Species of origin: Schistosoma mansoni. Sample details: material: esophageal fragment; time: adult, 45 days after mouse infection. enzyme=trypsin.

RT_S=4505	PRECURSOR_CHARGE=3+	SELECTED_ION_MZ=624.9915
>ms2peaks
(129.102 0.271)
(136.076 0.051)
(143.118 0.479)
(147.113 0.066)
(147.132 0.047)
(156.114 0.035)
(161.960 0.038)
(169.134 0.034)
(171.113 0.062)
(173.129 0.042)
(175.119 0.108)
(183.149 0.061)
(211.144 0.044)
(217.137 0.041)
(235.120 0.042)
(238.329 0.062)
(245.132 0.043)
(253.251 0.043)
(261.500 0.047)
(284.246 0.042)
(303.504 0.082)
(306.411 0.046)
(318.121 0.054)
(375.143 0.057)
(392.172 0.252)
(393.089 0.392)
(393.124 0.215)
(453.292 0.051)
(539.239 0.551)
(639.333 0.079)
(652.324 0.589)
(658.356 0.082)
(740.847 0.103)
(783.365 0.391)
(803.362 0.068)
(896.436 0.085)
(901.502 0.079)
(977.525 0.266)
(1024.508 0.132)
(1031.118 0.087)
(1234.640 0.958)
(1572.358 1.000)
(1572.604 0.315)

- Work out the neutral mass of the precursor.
  Computed: 1871.953 Da. Method: (m/z − 1.00728) × 3.

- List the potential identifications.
  1. GLTMVHPIQLMLFGC(+57.02)R (99%)

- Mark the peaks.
  y1 = 175.12, y3 = 392.17, y4 = 539.24, y5 = 652.32, y6 = 783.37, y8 = 1024.51, y10 = 1234.64, b2 = 171.11, b6 = 639.33, b9 = 977.53, y2-NH3 = 318.12, y3-NH3 = 375.14, a2 = 143.12, internal PI-CO = 183.15, internal PI = 211.14, internal LM-CO = 217.14, internal HP = 235.12, internal LM = 245.13